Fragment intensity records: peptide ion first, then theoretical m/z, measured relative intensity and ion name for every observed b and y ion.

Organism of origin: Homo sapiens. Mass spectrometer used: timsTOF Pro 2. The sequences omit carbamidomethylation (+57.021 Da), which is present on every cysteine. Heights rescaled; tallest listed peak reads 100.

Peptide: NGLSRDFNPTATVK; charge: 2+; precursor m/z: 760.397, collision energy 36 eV
    347.229:78 = y3
    418.266:100 = y4
    643.316:32 = b6
    904.427:92 = b8
    992.505:94 = y9
    1001.480:92 = b9
    1173.565:51 = b11
    1373.681:76 = b13

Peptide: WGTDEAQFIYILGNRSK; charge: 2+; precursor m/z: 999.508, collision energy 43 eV
    460.183:100 = b4
    561.310:87 = y5
    589.225:30 = b5
    660.262:65 = b6
    674.394:75 = y6
    787.478:95 = y7
    788.321:14 = b7
    935.389:28 = b8
    950.542:75 = y8
    1048.473:19 = b9
    1063.626:69 = y9
    1210.694:48 = y10
    1338.753:53 = y11
    1538.833:48 = y13

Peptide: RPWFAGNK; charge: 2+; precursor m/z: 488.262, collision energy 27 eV
    261.156:71 = y2
    318.177:74 = y3
    389.214:78 = y4
    440.240:63 = b3
    536.283:54 = y5
    587.309:83 = b4
    658.346:100 = b5
    715.367:62 = b6
    722.362:49 = y6
    819.415:67 = y7
    829.410:60 = b7

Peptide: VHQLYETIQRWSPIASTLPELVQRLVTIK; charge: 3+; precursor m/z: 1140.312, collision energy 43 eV
    365.193:70 = b3
    478.277:50 = b4
    648.406:100 = y11²⁺
    939.575:76 = y17²⁺
    1076.130:89 = y19²⁺
    1268.675:91 = b10
    1295.805:50 = y11

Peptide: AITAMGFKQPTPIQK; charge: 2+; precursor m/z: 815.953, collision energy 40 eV
    275.171:73 = y2
    357.213:97 = b4
    485.308:56 = y4
    488.254:50 = b5
    545.275:74 = b6
    586.356:100 = y5
    683.409:52 = y6
    692.344:56 = b7
    811.467:52 = y7
    820.439:71 = b8
    939.562:64 = y8
    948.497:43 = b9
    1045.550:9 = b10
    1143.652:56 = y10
    1146.598:52 = b11
    1274.693:20 = y11
    1345.730:70 = y12
    1356.734:35 = b13
    1446.777:41 = y13
    1484.793:46 = b14

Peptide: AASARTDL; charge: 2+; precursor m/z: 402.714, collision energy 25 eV
    558.299:41 = b6
    575.315:39 = y5
    662.347:100 = y6
    673.326:38 = b7
    733.384:57 = y7

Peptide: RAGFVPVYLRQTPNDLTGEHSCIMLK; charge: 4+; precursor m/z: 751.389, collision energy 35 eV
    260.197:26 = y2
    444.725:36 = y7²⁺
    502.290:20 = b9²⁺
    531.304:18 = b5
    537.757:34 = y9²⁺
    580.340:22 = b10²⁺
    588.281:30 = y10²⁺
    628.357:28 = b6
    644.370:32 = b11²⁺
    644.823:13 = y11²⁺
    664.352:13 = y5
    694.893:24 = b12²⁺
    727.425:6 = b7
    751.384:100 = y6
    759.358:31 = y13²⁺
    800.441:15 = b14²⁺
    857.955:34 = b15²⁺
    858.408:8 = y15²⁺
    888.443:41 = y7
    890.488:9 = b8
    965.021:22 = b17²⁺
    993.531:15 = b18²⁺
    1003.572:14 = b9
    1058.053:18 = b19²⁺
    1074.507:23 = y9
    1126.582:14 = b20²⁺
    1175.555:20 = y10
    1236.622:23 = y21²⁺

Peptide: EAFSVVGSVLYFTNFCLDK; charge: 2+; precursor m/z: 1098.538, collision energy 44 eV
    375.224:33 = y3
    435.187:100 = b4
    534.256:43 = b5
    535.254:47 = y4
    633.324:100 = b6
    682.323:46 = y5
    690.346:30 = b7
    777.378:51 = b8
    796.366:66 = y6
    876.446:22 = b9
    897.413:66 = y7
    989.530:42 = b10
    1044.482:32 = y8
    1152.594:55 = b11
    1207.545:30 = y9
    1299.662:20 = b12
    1320.629:35 = y10
    1419.698:81 = y11
    1506.730:41 = y12
    1563.751:17 = y13
    1661.821:38 = b15
    1662.820:15 = y14

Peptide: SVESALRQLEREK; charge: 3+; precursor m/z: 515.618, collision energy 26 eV
    401.725:8 = y6²⁺
    536.317:10 = y8²⁺
    561.299:8 = y4
    571.836:2 = y9²⁺
    615.352:24 = y10²⁺
    674.383:12 = y5
    679.873:100 = y11²⁺
    729.407:15 = y12²⁺
    743.405:6 = b7
    802.442:4 = y6
    871.463:4 = b8

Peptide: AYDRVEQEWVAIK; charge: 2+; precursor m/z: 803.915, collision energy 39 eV
    260.197:100 = y2
    331.234:82 = y3
    430.302:22 = y4
    616.382:51 = y5
    734.347:73 = b6
    873.483:84 = y7
    991.448:41 = b8
    1101.594:63 = y9
    1177.527:30 = b9
    1276.596:75 = b10
    1347.633:75 = b11
    1372.722:42 = y11